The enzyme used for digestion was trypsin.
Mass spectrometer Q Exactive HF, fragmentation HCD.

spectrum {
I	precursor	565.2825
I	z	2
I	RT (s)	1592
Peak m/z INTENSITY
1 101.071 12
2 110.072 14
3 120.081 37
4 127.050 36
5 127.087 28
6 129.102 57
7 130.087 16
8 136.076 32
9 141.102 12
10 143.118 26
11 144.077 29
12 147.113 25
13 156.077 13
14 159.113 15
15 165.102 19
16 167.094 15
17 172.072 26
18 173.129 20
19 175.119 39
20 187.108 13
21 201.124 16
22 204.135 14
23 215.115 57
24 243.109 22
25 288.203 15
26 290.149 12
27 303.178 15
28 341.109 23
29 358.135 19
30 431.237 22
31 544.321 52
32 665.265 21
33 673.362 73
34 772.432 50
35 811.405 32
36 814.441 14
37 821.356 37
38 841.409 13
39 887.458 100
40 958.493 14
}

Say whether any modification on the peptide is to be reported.
Yes. Modification list: carbamidomethylation on the N-terminus.

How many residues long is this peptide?
9 residues long.

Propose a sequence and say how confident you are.
[Carbamidomethyl]-NADVELQQR
Confidence: 0.85
Alternatives: none in contention

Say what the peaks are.
175.119 is y1, 303.178 is y2, 431.237 is y3, 544.321 is y4, 673.362 is y5, 772.432 is y6, 887.458 is y7, 958.493 is y8, 172.072 is b1, 243.109 is b2, 358.135 is b3, 341.109 is b3-NH3, 144.077 is a1, 215.115 is a2, 101.071 is imm Q

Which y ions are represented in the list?
y1, y2, y3, y4, y5, y6, y7 and y8.